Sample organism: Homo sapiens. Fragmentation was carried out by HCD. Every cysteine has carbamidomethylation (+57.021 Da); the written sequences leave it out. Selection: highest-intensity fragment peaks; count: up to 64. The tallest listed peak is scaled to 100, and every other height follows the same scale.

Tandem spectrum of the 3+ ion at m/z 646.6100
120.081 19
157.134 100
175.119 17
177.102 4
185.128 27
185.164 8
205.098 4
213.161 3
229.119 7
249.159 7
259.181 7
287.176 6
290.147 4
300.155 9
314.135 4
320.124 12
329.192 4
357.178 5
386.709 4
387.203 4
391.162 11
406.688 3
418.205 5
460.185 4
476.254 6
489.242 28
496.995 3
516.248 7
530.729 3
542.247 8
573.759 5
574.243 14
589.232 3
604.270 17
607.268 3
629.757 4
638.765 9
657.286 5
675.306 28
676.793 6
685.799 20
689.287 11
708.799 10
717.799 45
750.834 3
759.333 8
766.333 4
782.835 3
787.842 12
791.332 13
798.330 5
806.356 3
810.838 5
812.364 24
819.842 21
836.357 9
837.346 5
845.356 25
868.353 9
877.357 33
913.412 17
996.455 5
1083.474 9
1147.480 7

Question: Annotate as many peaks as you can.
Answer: 175.119 y1; 290.147 y2; 418.205 y3; 489.242 y4; 604.270 y5; 675.306 y6; 812.364 y7; 406.688 y7++; 913.412 y8; 530.729 y9++; 1147.480 y10; 574.243 y10++; 638.765 y11++; 689.287 y12++; 717.799 y13++; 791.332 y14++; 819.842 y15++; 877.357 y16++; 185.128 b2; 300.155 b3; 357.178 b4; 996.455 y9-CH4SO; 1083.474 y10-CH4SO; 542.247 y10-CH4SO++; 629.757 y11-H2O++; 657.286 y12-CH4SO++; 685.799 y13-CH4SO++; 708.799 y13-H2O++; 759.333 y14-CH4SO++; 787.842 y15-CH4SO++; 810.838 y15-H2O++; 845.356 y16-CH4SO++; 868.353 y16-H2O++; 157.134 a2; 177.102 internal GF-CO; 205.098 internal GF; 229.119 internal ID; 320.124 internal DGF; 120.081 imm. F

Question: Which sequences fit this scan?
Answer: AIDGFGTESM(+15.99)THADAQDR - good, 90%

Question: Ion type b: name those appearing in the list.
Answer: b2, b3 and b4.

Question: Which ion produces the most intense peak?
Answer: The ion a2 accounts for m/z 157.134: the first 2 residues (AI), charge 1+, minus CO.

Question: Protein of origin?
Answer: PDZ and LIM domain protein 3 (PDLIM3, Q53GG5), residues 51 to 68.

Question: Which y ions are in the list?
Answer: y1, y2, y3, y4, y5, y6, y7, y8, y9, y10, y11, y12, y13, y14, y15 and y16.